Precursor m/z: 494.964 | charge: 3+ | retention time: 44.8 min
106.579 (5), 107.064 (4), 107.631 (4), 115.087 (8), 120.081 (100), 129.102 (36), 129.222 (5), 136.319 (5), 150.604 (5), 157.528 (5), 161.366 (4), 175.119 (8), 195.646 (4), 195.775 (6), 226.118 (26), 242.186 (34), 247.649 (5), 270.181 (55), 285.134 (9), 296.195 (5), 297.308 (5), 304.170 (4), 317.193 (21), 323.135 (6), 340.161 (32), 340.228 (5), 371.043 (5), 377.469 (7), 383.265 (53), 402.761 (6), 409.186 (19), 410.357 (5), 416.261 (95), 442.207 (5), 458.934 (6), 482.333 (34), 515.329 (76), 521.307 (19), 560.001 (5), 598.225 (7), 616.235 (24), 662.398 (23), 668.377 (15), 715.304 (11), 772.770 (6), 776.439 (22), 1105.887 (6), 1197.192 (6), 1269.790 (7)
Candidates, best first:
- [Carbamidomethyl]-VLIVPQNFVVAAR | 70%
Matched peaks: 175.119 = y1; 317.193 = y3; 416.261 = y4; 515.329 = y5; 662.398 = y6; 776.439 = y7; 270.181 = b2; 383.265 = b3; 482.333 = b4; 129.102 = a1; 242.186 = a2; 226.118 = int PQ; 340.161 = int PQN; 120.081 = imm F

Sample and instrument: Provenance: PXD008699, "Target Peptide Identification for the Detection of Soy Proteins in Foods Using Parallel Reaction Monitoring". Material from Glycine max was analysed. Sample conditions: material: seed (soy ingredient); extract: Tris-HCl urea DTT PVPP buffer, tryptic digest. Peptides were produced with trypsin as the protease. The spectra come from Q Exactive, and fragmentation was by HCD.